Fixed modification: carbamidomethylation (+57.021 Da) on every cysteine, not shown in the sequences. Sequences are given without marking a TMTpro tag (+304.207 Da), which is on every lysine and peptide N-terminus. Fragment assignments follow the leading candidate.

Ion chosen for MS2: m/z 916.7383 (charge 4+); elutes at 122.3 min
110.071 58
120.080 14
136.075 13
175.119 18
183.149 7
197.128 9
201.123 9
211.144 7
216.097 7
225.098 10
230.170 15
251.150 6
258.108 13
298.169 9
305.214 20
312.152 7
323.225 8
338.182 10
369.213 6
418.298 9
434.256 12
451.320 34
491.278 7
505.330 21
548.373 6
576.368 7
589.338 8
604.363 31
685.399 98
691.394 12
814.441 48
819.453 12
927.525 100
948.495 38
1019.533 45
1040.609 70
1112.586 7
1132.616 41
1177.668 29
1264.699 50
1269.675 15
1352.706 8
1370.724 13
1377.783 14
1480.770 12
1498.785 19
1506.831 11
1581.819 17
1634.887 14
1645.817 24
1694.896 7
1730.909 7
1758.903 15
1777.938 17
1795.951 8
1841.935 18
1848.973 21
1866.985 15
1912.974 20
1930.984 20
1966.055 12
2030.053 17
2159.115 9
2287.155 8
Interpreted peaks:
y1	175.119
y7	685.399
y8	814.441
y9	927.525
y10	1040.609
y11	1177.668
y11(2+)	589.338
y12	1264.699
y13	1377.783
y14	1506.831
y15	1634.887
b1	434.256
b2	491.278
b3	604.363
b4	691.394
b5	819.453
b6	948.495
b7	1019.533
b8	1132.616
b9	1269.675
b10	1370.724
b11	1498.785
b12	1645.817
b13	1758.903
b15	1930.984
b16	2030.053
b18	2287.155
b10-18	1352.706
b11-18	1480.770
b12-64	1581.819
b13-64	1694.896
b14-64	1795.951
b14-18	1841.935
b15-64	1866.985
b15-18	1912.974
b16-64	1966.055
a3	576.368
a13	1730.909
internal PL-28	183.149
internal IS	201.123
internal PL	211.144
internal SQ	216.097
internal SH	225.098
internal LH	251.150
internal QE	258.108
internal ISH	338.182
internal PLAS	369.213
imm(H)	110.071
intact tag	305.214
Candidates: {"EGISQEALHTQM[Oxidation]LTAVQEISHLIEPLASAAR": "secure"}
Modified residues: oxidation on M12 | Elemental formula: C152[13C]7H264N42[15N]2O52S | Precursor error: -0.6 ppm | Backbone bonds with an ion: 24 of 30 | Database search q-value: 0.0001 | Taxon: Mus musculus | Observed mass: 3662.924 Da

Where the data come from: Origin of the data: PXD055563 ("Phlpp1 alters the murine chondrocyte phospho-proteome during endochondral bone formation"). In terms of species, the sample is from Mus musculus. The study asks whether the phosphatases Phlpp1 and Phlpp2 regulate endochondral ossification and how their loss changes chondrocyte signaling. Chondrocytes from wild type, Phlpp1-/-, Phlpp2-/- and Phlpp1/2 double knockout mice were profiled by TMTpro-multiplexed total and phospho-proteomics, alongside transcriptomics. Experimental condition: material: chondrocytes; extract: total protein (unenriched); fraction: 07. Cleavage enzyme: trypsin. The experiment used Orbitrap Fusion Lumos as its mass spectrometer.